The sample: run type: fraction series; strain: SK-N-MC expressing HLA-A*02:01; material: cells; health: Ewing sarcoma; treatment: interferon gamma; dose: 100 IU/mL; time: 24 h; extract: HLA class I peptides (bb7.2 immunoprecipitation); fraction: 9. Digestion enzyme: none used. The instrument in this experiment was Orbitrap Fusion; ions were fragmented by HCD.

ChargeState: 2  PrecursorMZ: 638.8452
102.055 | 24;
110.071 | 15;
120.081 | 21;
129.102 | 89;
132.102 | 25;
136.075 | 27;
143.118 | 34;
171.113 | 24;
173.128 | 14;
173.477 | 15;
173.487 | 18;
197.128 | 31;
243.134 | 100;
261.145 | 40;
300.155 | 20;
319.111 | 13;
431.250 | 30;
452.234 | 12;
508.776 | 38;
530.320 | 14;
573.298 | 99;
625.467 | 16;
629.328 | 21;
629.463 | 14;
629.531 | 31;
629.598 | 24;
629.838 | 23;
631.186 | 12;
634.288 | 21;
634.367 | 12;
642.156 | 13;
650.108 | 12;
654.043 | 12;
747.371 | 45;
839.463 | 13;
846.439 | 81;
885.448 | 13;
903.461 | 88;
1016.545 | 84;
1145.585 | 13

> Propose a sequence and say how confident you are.
KM(ox)QETLVGLEL, confident

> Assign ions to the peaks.
y1: 132.102
y2: 261.145
y4: 431.250
y5: 530.320
b5: 634.288
b6: 747.371
b7: 846.439
b8: 903.461
b8^2+: 452.234
b9: 1016.545
b9^2+: 508.776
b10: 1145.585
b10^2+: 573.298
y2-H2O: 243.134
b8-CH4SO: 839.463
b8-H2O: 885.448
prec-H2O^2+: 629.838
int GL-CO: 143.118
int GL: 171.113
int GLE: 300.155
imm. E: 102.055

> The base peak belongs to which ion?
The identity of the m/z 243.134 peak is y2-H2O: the last 2 residues (EL), charge 1+ after loss of water.

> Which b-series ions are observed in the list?
b5, b6, b7, b8, b9 and b10.

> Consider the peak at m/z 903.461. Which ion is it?
The ion at m/z 903.461 is b8, corresponding to the first 8 residues (KMQETLVG), charge 1+.